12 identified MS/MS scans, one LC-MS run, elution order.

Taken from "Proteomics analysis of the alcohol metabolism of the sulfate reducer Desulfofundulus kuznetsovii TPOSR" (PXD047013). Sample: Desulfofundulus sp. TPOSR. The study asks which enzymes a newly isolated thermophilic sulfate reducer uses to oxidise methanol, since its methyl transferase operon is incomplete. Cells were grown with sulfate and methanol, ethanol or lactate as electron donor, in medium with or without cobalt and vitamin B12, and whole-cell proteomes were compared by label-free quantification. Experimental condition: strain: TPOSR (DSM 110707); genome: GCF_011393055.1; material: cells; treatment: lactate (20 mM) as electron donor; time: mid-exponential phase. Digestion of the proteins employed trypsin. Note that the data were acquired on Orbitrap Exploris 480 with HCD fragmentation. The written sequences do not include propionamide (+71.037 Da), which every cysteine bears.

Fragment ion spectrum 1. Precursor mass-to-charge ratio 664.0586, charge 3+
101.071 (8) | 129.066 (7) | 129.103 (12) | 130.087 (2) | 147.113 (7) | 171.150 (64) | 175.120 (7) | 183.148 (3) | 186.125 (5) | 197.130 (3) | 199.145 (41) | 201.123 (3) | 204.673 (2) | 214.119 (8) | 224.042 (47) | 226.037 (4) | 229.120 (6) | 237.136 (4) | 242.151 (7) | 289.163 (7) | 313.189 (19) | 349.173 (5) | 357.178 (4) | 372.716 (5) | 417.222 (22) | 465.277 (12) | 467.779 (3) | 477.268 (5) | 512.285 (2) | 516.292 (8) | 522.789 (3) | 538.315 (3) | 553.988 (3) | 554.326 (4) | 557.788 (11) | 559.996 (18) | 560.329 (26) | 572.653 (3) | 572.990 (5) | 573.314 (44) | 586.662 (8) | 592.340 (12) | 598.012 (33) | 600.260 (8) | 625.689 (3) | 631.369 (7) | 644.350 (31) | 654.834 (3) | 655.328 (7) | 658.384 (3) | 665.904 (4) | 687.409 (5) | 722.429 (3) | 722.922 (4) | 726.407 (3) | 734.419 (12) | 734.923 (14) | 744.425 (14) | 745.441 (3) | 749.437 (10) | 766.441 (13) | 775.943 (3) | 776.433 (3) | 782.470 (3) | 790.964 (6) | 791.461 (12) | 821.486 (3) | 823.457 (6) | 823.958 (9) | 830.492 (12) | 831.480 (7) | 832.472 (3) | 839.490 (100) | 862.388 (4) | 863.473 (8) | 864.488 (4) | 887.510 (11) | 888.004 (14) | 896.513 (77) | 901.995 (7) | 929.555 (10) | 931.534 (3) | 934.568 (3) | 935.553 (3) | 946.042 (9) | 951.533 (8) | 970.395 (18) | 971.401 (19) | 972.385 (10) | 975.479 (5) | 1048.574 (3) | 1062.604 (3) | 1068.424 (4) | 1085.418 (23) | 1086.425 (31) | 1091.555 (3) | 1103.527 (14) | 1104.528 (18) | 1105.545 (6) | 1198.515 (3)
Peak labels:
147.11  y(1) +K
349.17  y(3) +SD
477.27  y(4) +K
687.41  y(6) +PI
744.43  y(7) +G
372.72  y(7)^2
929.56  y(9) +GK
465.28  y(9)^2
522.79  y(10)^2 +D
734.42  y(14)^2
790.96  y(15)^2 +L
839.49  y(16)^2 +P
560.00  y(16)^3
896.51  y(17)^2 +N
598.01  y(17)^3
946.04  y(18)^2 +V
199.15  b(2) +VV
313.19  b(3) +N
821.49  b(16)^2
129.10  y(1)-H2O
130.09  y(1)-NH3
726.41  y(7)-H2O
830.49  y(16)-H2O^2
887.51  y(17)-H2O^2
888.00  y(17)-NH3^2
171.15  a(2)
658.38  p-NH3^3
186.13  internal GK
201.12  internal LD-CO
214.12  internal VN
229.12  internal LD
560.33  y(16)^3 isotope
734.92  y(14)^2 isotope
Interpretation: VVNPLGRPLDGKGPIKSDK
How sure: 99%
Theoretical neutral mass: 1989.1371 Da
Intensity explained: 50%
Bond coverage: 12 of 18
Source protein: ATP synthase subunit alpha (atpA, A0A1M6HP06)

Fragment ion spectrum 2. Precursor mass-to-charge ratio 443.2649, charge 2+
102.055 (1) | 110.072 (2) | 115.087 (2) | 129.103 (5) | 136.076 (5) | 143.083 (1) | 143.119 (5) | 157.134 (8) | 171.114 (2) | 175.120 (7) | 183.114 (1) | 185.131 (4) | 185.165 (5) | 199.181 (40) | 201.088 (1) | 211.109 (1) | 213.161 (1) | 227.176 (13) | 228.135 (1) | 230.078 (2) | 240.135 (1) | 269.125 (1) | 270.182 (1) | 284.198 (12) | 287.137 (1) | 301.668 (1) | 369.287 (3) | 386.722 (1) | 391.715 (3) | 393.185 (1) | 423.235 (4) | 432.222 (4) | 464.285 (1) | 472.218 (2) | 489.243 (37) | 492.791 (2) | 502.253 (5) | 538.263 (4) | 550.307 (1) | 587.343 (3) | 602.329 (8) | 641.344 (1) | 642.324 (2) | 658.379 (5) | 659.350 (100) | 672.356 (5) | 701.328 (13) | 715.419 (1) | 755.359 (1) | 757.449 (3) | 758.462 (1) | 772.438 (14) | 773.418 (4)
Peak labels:
175.12  y(1) +R
432.22  y(4) +GAE
489.24  y(5) +G
602.33  y(6) +I
301.67  y(6)^2
659.35  y(7) +G
772.44  y(8) +L
386.72  y(8)^2
227.18  b(2) +LL
284.20  b(3) +G
287.14  y(2)-NH3
472.22  y(5)-NH3
641.34  y(7)-H2O
642.32  y(7)-NH3
199.18  a(2)
143.12  internal LG-CO
171.11  internal LG
201.09  internal AE
228.14  internal GIG
102.06  imm. E
Interpretation: LLGIGGAER
How sure: 95%
Theoretical neutral mass: 884.5080 Da
Intensity explained: 71%
Bond coverage: 6 of 8
Source protein: Uncharacterized conserved protein, DUF1015 family (SAMN02745219_02445, A0A1M6IWM8)

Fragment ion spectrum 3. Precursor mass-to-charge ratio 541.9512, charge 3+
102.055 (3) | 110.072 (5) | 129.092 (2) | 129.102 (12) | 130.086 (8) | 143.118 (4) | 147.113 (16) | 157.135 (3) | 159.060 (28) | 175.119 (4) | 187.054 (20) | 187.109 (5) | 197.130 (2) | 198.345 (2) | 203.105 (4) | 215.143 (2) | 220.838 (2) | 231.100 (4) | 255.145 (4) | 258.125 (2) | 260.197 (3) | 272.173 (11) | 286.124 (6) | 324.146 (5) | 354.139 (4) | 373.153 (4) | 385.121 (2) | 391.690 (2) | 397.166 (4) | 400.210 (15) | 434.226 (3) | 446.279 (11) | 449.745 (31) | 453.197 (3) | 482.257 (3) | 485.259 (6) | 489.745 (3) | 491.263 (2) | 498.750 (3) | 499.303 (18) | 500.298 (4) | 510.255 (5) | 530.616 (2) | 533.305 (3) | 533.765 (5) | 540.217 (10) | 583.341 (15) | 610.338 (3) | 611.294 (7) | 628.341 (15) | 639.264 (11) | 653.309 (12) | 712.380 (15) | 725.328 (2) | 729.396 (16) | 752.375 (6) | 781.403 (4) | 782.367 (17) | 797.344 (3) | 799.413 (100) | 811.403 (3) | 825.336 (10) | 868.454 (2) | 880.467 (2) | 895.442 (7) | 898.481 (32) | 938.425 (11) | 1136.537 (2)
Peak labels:
175.12  y(1) +R
272.17  y(2) +P
499.30  y(4) +NI
628.34  y(5) +E
729.40  y(6) +T
397.17  b(4)
510.26  b(5) +I
611.29  b(6) +T
725.33  b(8) +GG
782.37  b(9) +G
391.69  b(9)^2
895.44  b(10) +L
498.75  b(11)^2 +T
255.15  y(2)-NH3
610.34  y(5)-H2O
489.75  b(11)-H2O^2
482.26  a(5)
102.06  imm. E
110.07  imm. H
Interpretation: GMAHITGGGLTENIPR
How sure: 99%
Theoretical neutral mass: 1622.8199 Da
Intensity explained: 22%
Bond coverage: 10 of 15

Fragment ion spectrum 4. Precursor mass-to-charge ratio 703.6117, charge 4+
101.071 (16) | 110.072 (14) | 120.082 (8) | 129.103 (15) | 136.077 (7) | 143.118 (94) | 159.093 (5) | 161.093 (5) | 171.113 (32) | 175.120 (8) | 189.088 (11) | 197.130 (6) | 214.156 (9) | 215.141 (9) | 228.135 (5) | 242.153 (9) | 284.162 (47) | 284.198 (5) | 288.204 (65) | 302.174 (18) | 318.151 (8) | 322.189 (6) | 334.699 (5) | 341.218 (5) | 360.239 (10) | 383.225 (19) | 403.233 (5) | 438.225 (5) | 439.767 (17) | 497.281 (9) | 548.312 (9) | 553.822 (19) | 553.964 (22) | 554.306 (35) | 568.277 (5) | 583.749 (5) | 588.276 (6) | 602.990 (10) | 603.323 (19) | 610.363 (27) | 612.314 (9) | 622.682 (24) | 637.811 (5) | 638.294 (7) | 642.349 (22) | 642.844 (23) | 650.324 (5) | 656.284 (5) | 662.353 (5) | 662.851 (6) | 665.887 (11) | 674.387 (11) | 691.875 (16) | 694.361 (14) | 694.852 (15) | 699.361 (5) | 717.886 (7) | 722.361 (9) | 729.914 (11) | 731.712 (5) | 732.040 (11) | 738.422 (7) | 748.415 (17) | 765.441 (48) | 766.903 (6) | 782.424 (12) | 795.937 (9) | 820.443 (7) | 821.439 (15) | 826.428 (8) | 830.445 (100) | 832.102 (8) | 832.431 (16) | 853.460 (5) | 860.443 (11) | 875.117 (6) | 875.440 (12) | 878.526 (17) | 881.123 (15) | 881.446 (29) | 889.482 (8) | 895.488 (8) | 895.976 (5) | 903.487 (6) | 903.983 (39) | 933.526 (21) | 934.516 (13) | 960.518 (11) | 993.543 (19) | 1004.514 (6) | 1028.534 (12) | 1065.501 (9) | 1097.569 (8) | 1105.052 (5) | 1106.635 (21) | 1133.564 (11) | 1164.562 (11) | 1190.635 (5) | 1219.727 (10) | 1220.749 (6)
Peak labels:
175.12  y(1) +R
288.20  y(2) +L
403.23  y(3) +D
334.70  y(5)^2 +HK
765.44  y(6) +P
383.23  y(6)^2
878.53  y(7) +L
439.77  y(7)^2
993.54  y(8) +D
497.28  y(8)^2
1106.64  y(9) +L
553.82  y(9)^2
1219.73  y(10) +I
610.36  y(10)^2
674.39  y(11)^2 +Q
738.42  y(12)^2 +Q
795.94  y(13)^2 +D
903.49  y(15)^2 +TN
1028.53  y(17)^2 +SY
731.71  y(18)^3 +H
832.10  y(21)^3 +TTV
881.12  y(22)^3 +M(+15.99)
171.11  b(2) +GL
318.15  b(3) +M(+15.99)
748.42  y(6)-NH3
665.89  y(11)-NH3^2
729.91  y(12)-NH3^2
143.12  a(2)
699.36  p-NH3^4
284.16  internal TTV-H2O
302.17  internal TTV
101.07  imm. Q
110.07  imm. H
136.08  imm. Y
732.04  y(18)^3 isotope
832.43  y(21)^3 isotope
Interpretation: GLM(+15.99)TTVHSYTNDQQILDLPHKDLR
How sure: 99%
Theoretical neutral mass: 2810.4021 Da
Intensity explained: 46%
Bond coverage: 17 of 23

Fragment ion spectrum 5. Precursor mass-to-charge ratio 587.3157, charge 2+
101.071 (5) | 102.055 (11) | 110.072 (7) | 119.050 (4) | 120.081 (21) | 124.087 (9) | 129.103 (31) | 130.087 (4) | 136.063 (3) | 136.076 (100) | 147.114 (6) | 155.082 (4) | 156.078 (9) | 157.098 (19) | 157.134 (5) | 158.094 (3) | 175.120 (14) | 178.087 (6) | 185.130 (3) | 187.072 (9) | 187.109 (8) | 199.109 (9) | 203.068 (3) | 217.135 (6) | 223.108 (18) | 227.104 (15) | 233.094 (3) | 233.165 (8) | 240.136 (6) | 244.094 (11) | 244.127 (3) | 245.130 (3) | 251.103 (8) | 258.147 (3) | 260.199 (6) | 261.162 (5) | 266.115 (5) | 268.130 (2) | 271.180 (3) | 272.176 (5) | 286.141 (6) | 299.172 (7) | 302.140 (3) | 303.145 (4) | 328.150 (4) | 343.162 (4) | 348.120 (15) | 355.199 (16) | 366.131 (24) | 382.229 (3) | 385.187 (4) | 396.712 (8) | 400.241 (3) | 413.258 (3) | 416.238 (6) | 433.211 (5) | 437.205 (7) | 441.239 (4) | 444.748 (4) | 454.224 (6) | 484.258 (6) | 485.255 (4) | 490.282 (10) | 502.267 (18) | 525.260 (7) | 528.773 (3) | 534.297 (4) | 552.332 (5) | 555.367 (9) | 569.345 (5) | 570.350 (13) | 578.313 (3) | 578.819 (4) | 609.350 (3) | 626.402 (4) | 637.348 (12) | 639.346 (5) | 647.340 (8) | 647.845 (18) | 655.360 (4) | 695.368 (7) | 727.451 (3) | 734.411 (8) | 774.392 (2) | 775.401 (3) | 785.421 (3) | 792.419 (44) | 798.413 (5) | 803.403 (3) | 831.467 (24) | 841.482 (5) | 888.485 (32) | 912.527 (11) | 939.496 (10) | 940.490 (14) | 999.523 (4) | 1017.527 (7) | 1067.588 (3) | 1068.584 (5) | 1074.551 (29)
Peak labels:
147.11  y(1) +K
260.20  y(2) +L
490.28  y(4) +TE
734.41  y(6) +FP
831.47  y(7) +P
416.24  y(7)^2
888.49  y(8) +G
444.75  y(8)^2
1017.53  y(9) +E
1074.55  y(10) +G
157.10  b(2) +VG
286.14  b(3) +E
343.16  b(4) +G
130.09  y(1)-NH3
999.52  y(9)-H2O
528.77  y(10)-H2O^2
268.13  b(3)-H2O
129.10  a(2)
258.15  a(3)
578.31  p-H2O^2
244.09  internal GEG
328.15  internal PTE
441.24  internal PTEL
102.06  imm. E
120.08  imm. F
578.82  p-H2O^2 isotope
Interpretation: VGEGPFPTELK
How sure: 99%
Theoretical neutral mass: 1172.6077 Da
Intensity explained: 30%
Bond coverage: 8 of 10
Likely co-fragmented peptide: LFANTAPIAVR (2+), giving y(1) 175.12, b(2) 261.16, y(5) 555.37, y(6) 626.40, y(7) 727.45, y(9) 912.53

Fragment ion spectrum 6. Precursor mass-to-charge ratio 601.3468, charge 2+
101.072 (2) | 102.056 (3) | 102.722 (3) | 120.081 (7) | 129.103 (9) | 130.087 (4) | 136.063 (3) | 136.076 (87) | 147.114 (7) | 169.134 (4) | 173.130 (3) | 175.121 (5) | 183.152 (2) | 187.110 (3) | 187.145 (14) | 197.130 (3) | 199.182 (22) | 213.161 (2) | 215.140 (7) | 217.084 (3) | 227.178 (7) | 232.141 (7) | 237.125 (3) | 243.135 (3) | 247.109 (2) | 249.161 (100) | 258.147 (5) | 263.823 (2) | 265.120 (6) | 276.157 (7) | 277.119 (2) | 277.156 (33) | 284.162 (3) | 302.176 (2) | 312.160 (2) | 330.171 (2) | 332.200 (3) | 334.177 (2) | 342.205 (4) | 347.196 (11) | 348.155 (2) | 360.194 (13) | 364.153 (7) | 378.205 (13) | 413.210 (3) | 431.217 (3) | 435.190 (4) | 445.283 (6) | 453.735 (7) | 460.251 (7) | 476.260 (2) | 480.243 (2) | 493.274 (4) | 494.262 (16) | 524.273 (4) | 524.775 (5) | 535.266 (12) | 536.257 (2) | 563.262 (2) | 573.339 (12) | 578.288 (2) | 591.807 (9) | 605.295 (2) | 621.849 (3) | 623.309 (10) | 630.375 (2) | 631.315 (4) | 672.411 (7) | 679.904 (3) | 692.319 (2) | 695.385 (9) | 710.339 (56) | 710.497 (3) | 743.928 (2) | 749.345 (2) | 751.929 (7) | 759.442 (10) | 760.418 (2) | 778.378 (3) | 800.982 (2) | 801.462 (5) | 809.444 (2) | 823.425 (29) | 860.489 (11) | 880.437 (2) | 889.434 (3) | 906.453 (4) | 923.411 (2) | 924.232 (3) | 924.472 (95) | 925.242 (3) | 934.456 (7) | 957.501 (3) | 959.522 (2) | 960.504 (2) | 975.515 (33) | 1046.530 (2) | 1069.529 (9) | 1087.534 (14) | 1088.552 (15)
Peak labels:
175.12  y(1) +R
232.14  y(2) +G
460.25  y(4) +ID
573.34  y(5) +I
672.41  y(6) +V
759.44  y(7) +S
860.49  y(8) +T
975.52  y(9) +D
227.18  b(2) +LL
342.21  b(3) +D
957.50  y(9)-H2O
199.18  a(2)
Interpretation: LLDTSVIIDGR
How sure: 90%
Theoretical neutral mass: 1200.6714 Da
Intensity explained: 14%
Bond coverage: 8 of 10
Likely co-fragmented peptide: LYTISEFAEK (2+), giving y(1) 147.11, y(2) 276.16, b(2) 277.16, y(3) 347.20, b(3) 378.21, y(4) 494.26, y(5) 623.31, y(6) 710.34, y(7) 823.43, y(8) 924.47, y(9) 1087.53

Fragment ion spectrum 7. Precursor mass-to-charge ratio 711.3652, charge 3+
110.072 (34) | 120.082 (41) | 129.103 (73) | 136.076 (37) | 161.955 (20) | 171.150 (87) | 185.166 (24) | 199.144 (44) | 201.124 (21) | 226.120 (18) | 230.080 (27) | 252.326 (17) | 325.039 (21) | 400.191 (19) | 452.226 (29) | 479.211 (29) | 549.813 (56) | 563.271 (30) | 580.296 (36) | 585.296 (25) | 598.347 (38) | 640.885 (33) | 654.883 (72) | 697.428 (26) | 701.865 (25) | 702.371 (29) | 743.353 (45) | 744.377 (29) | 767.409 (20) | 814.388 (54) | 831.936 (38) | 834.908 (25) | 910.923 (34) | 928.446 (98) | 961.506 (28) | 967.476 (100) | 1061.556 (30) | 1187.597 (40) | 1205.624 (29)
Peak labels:
452.23  y(4)
743.35  y(6) +YQ
814.39  y(7) +A
910.92  y(16)^2
967.48  y(17)^2 +I
199.14  b(2) +VV
1205.62  b(11)
1187.60  b(11)-H2O
831.94  b(15)-H2O^2
171.15  a(2)
120.08  imm. F
136.08  imm. Y
Interpretation: VVISDRFVDSSLAYQGYGR
How sure: 90%
Theoretical neutral mass: 2131.0698 Da
Intensity explained: 39%
Bond coverage: 6 of 18
Source protein: Thymidylate kinase (tmk, A0A1M6HUM2)

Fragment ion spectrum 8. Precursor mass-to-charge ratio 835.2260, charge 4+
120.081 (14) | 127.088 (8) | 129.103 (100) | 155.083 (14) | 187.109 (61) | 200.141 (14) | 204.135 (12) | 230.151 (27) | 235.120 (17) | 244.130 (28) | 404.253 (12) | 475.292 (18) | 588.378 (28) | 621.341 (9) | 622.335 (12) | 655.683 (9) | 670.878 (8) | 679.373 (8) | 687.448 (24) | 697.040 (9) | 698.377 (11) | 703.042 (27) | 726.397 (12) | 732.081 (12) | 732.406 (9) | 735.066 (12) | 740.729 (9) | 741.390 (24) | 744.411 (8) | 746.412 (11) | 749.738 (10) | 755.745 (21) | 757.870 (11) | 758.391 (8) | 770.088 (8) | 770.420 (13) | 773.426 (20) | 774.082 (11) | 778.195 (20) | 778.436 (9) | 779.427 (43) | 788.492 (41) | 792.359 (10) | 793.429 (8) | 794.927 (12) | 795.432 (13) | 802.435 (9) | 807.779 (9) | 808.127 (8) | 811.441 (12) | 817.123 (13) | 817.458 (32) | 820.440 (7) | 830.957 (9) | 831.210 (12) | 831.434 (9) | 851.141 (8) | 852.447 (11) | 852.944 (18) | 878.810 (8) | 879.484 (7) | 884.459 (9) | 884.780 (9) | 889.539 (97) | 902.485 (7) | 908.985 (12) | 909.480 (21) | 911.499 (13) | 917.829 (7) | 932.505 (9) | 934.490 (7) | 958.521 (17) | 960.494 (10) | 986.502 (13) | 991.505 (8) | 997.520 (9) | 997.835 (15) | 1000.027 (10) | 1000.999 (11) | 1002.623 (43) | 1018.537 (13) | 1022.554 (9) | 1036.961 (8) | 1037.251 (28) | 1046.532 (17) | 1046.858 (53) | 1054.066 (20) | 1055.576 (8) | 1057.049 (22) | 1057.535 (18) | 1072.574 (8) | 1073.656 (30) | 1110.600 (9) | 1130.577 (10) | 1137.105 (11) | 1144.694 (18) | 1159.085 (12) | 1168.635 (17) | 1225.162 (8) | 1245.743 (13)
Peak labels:
204.14  y(2) +GK
404.25  y(4) +TV
475.29  y(5) +A
588.38  y(6) +L
687.45  y(7) +V
788.49  y(8) +T
889.54  y(9) +T
1002.62  y(10) +I
1073.66  y(11) +A
1144.69  y(12) +A
1245.74  y(13) +T
230.15  b(2) +TK
621.34  b(12)^2
670.88  b(13)^2 +V
698.38  b(20)^3
755.75  b(22)^3 +TA
1168.64  b(23)^2 +A
779.43  b(23)^3
1225.16  b(24)^2 +I
817.12  b(24)^3
129.10  y(1)-H2O
187.11  y(2)-NH3
830.96  p-NH3^4
244.13  internal TAA
817.46  b(24)^3 isotope
831.21  p-NH3^4 isotope
Interpretation: TKPHVNVGTIGHVDHGKTTLTAAITTVLATVGK
How sure: 90%
Theoretical neutral mass: 3336.8518 Da
Intensity explained: 44%
Bond coverage: 14 of 32
Source protein: Elongation factor Tu (tuf, A0A1M6M036)

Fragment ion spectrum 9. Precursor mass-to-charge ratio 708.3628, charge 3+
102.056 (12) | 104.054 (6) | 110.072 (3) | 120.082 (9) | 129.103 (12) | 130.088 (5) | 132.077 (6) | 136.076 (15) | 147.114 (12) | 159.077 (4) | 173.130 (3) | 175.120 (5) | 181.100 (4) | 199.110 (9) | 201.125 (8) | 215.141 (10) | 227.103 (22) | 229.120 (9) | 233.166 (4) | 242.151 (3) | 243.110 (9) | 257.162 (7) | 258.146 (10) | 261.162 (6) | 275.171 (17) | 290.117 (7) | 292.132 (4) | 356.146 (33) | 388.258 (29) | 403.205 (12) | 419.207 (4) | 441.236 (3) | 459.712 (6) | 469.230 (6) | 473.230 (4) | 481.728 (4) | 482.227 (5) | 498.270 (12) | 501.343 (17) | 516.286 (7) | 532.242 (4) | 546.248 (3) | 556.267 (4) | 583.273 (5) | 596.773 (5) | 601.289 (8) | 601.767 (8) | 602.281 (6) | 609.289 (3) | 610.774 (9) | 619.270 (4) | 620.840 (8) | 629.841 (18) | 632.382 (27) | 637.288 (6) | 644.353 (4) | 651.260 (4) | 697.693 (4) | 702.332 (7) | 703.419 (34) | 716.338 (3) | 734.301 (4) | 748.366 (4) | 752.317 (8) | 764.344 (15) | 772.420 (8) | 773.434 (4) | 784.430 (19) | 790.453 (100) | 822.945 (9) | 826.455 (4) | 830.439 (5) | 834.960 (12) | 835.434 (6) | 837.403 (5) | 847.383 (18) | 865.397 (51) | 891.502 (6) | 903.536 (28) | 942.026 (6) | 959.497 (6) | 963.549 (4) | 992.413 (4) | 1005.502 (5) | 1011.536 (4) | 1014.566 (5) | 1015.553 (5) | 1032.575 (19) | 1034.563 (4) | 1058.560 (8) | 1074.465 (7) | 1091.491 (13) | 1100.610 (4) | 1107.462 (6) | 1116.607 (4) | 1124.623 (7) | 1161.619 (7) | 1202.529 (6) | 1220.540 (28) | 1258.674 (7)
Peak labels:
147.11  y(1) +K
275.17  y(2) +Q
388.26  y(3) +L
501.34  y(4) +I
632.38  y(5) +M
703.42  y(6) +A
790.45  y(7) +S
903.54  y(8) +I
1032.58  y(9) +E
1161.62  y(10) +E
1258.67  y(11) +P
629.84  y(11)^2
1005.50  y(17)^2
229.12  b(2) +ID
601.29  b(5) +DKE
764.34  b(6) +Y
865.40  b(7) +T
481.73  b(8)^2 +P
1091.49  b(9) +E
546.25  b(9)^2
1220.54  b(10) +E
610.77  b(10)^2
129.10  y(1)-H2O
130.09  y(1)-NH3
257.16  y(2)-H2O
258.15  y(2)-NH3
773.43  y(7)-NH3
1014.57  y(9)-H2O
1015.55  y(9)-NH3
620.84  y(11)-H2O^2
583.27  b(5)-H2O
847.38  b(7)-H2O
1074.47  b(9)-NH3
1202.53  b(10)-H2O
601.77  b(10)-H2O^2
201.13  a(2)
837.40  a(7)
159.08  internal SA
199.11  internal TP
227.10  internal PE
242.15  internal LQ
290.12  internal SAM
356.15  internal PEE
403.21  internal ISAM
469.23  internal PEEI
556.27  internal PEEIS
102.06  imm. E
104.05  imm. M
136.08  imm. Y
482.23  b(8)^2 isotope
Interpretation: IDDKEYTPEEISAMILQK
How sure: 99%
Theoretical neutral mass: 2122.0504 Da
Intensity explained: 71%
Bond coverage: 15 of 17
Source protein: Chaperone protein DnaK (dnaK, A0A1M6AB49)

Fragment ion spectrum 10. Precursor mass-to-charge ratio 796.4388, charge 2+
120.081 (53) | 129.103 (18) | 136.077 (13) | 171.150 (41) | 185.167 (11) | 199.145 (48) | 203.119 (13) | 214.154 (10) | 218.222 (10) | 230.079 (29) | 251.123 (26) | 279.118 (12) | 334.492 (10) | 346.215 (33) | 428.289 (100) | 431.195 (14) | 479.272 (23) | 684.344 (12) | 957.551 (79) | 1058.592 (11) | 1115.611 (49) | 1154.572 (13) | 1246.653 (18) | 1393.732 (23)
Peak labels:
428.29  y(4)
957.55  y(9)
479.27  y(9)^2
1058.59  y(10) +T
1115.61  y(11) +G
1246.65  y(12) +M
1393.73  y(13) +F
199.15  b(2) +VV
346.22  b(3) +F
129.10  y(1)-H2O
171.15  a(2)
251.12  internal FM-CO
279.12  internal FM
431.20  internal PDFA
120.08  imm. F
Interpretation: VVFMGTPDFAVPALK
How sure: 90%
Theoretical neutral mass: 1590.8480 Da
Intensity explained: 82%
Bond coverage: 6 of 14
Source protein: Methionyl-tRNA formyltransferase (fmt, A0A1M6BPJ3)

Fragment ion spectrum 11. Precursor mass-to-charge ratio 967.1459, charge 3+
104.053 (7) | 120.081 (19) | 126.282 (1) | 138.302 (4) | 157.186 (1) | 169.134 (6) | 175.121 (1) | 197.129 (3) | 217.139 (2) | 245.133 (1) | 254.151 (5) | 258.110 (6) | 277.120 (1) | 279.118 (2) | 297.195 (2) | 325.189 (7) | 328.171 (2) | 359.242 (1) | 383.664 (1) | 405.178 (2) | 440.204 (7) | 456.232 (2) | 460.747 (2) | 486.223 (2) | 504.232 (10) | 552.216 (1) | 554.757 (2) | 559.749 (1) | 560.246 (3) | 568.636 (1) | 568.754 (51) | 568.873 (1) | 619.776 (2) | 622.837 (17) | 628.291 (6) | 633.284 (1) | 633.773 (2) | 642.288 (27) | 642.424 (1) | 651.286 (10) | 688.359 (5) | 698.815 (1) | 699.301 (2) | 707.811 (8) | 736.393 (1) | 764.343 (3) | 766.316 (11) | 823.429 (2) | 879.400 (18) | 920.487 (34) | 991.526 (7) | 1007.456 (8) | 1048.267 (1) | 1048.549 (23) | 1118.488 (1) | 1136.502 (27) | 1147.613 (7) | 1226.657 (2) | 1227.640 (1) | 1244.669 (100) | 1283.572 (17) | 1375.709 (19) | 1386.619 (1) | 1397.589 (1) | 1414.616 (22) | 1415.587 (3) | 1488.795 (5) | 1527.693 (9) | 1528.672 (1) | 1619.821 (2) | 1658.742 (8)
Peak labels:
175.12  y(1) +R
359.24  y(3) +AL
552.22  b(5)
651.29  b(6) +V
766.32  b(7) +D
383.66  b(7)^2
879.40  b(8) +I
440.20  b(8)^2
1007.46  b(9) +Q
504.23  b(9)^2
1136.50  b(10) +E
568.75  b(10)^2
1283.57  b(11) +F
642.29  b(11)^2
1414.62  b(12) +M
707.81  b(12)^2
1527.69  b(13) +I
764.34  b(13)^2
1658.74  b(14) +M
633.28  b(6)-H2O
1118.49  b(10)-H2O
559.75  b(10)-H2O^2
560.25  b(10)-NH3^2
633.77  b(11)-NH3^2
1397.59  b(12)-NH3
699.30  b(12)-NH3^2
1386.62  a(12)
169.13  internal PV-CO
197.13  internal PV
217.14  internal MI-CO
245.13  internal MI
254.15  internal PVG
258.11  internal QE
277.12  internal EF
279.12  internal FM
325.19  internal PVGA
328.17  internal MPV
405.18  internal QEF
486.22  internal DIQE
104.05  imm. M
120.08  imm. F
Interpretation: HADNNVDIQEFMIMPVGAPNFAEALR
How sure: 90%
Theoretical neutral mass: 2898.3793 Da
Intensity explained: 55%
Bond coverage: 12 of 25
Source protein: Enolase (eno, A0A6N7IQC0)

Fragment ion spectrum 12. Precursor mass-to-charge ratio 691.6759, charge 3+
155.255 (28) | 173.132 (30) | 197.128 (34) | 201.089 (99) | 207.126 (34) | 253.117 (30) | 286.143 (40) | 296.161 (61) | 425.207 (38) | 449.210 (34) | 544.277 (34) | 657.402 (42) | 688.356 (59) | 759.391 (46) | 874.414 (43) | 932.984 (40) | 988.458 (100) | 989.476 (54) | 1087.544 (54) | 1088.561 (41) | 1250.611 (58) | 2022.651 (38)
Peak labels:
688.36  y(6)
759.39  y(7) +A
874.41  y(8) +D
988.46  y(9) +N
1087.54  y(10) +V
544.28  y(10)^2
1250.61  y(11) +Y
296.16  b(3) +(-17.03)-QLA
425.21  b(4) +E
197.13  a(2)
201.09  internal AE
286.14  internal ADV
Interpretation: (-17.03)-QLAELADVYVNDAFGTAHR
How sure: 90%
Theoretical neutral mass: 2071.9963 Da
Intensity explained: 64%
Bond coverage: 8 of 18
Source protein: Phosphoglycerate kinase (pgk, A0A1M6C497)